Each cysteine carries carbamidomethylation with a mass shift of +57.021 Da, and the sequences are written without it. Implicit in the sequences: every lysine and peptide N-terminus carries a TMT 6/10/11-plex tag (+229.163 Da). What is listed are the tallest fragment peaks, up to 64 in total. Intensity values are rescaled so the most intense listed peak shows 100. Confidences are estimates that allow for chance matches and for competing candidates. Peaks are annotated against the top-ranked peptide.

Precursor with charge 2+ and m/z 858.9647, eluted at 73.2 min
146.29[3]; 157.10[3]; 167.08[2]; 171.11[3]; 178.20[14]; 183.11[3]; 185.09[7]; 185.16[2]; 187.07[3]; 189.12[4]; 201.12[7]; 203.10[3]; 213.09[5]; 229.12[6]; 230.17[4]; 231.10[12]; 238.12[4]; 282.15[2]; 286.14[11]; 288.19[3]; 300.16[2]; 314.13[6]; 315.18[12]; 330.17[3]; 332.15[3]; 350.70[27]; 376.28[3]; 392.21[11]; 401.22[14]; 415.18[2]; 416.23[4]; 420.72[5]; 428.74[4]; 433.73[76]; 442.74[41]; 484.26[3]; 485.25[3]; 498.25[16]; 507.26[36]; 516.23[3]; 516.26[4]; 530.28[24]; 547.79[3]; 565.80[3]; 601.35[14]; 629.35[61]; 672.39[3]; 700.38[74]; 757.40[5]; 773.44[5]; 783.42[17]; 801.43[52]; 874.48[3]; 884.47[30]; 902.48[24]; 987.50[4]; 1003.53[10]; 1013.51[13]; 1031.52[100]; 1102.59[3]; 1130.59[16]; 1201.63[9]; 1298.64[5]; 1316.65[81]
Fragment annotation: [(189.12, "y(2) +GL"), (288.19, "y(3) +V"), (416.23, "b(2) +GE"), (530.28, "b(3) +N"), (629.35, "b(4) +V"), (700.38, "b(5) +A"), (801.43, "b(6) +T"), (902.48, "b(7) +T"), (1031.52, "b(8) +E"), (1130.59, "b(9) +V"), (1201.63, "b(10) +A"), (1316.65, "b(11) +D"), (171.11, "y(2)-H2O"), (783.42, "b(6)-H2O"), (884.47, "b(7)-H2O"), (1013.51, "b(8)-H2O"), (1298.64, "b(11)-H2O"), (601.35, "a(4)"), (672.39, "a(5)"), (773.44, "a(6)"), (874.48, "a(7)"), (1003.53, "a(8)"), (1102.59, "a(9)"), (157.10, "internal VG"), (185.09, "internal TT-H2O"), (187.07, "internal AD"), (201.12, "internal EV-CO"), (203.10, "internal TT"), (213.09, "internal TE-H2O"), (229.12, "internal EV"), (231.10, "internal TE"), (282.15, "internal EVA-H2O"), (286.14, "internal VAD"), (300.16, "internal EVA"), (314.13, "internal TTE-H2O"), (330.17, "internal TEV"), (332.15, "internal TTE"), (415.18, "internal EVAD"), (230.17, "intact tag")]
Peptide call: GENVATTEVADIVGL
Estimated confidence: 99%
Lower-ranked matches: none in contention
Modified residues: only the fixed ones
Elemental formula: C71[13C]4H126N17[15N]O27
Calculated mass: 1715.9144 Da
Precursor error: +0.2 ppm
Intensity explained: 68%
Measured neutral mass: 1715.915 Da
Peptide ends: one end was not made by the enzyme

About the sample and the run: The specimen is from Mus musculus. The sample: run type: fraction series; material: liver; genotype: Hlcs floxed; time: 24 h fasted; tmt mix: eGFP-injected control and iCre-injected Hlcs liver knockout; fraction: 20. Digestion enzyme: trypsin. Spectra were acquired by HCD fragmentation; the instrument was Orbitrap Fusion Lumos.